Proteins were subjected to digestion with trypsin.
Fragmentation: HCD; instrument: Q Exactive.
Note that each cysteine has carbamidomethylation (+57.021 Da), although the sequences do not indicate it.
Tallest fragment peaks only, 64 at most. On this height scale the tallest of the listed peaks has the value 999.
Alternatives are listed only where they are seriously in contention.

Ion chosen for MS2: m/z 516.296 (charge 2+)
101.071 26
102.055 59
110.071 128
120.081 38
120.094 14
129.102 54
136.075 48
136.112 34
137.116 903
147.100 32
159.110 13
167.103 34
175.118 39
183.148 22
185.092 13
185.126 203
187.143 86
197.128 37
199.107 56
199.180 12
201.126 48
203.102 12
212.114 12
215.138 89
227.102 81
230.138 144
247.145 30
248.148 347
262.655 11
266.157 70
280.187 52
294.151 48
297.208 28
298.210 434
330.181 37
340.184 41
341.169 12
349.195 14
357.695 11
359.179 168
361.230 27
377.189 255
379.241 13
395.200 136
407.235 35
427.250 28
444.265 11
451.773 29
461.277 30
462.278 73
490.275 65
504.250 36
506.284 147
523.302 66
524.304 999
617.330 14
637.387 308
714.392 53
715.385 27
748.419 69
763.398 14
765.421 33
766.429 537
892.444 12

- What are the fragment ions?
  185.126 = y1 +R[+10.0083], 298.210 = y2 +L, 427.250 = y3 +E, 524.304 = y4 +P, 262.655 = y4 2+, 637.387 = y5 +I, 766.429 = y6 +E, 451.773 = y7 2+ +K[+8.0142], 266.157 = b2 +EK[+8.0142], 395.200 = b3 +E, 748.419 = y6-H2O, 248.148 = b2-H2O, 377.189 = b3-H2O, 490.275 = b4-H2O, 359.179 = b6-NH3 2+, 102.055 = a1, 199.107 = internal PE-CO, 227.102 = internal PE, 340.184 = internal EIP, 361.230 = internal K[+8.0142]EI-H2O, 379.241 = internal K[+8.0142]EI

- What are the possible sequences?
  EK[+8.0142]EIPELR[+10.0083]
Reliability: 99%

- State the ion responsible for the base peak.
  m/z 524.304 is identified as y4, representing the last 4 residues (PELR), charge 1+.

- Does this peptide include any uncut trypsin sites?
  None present.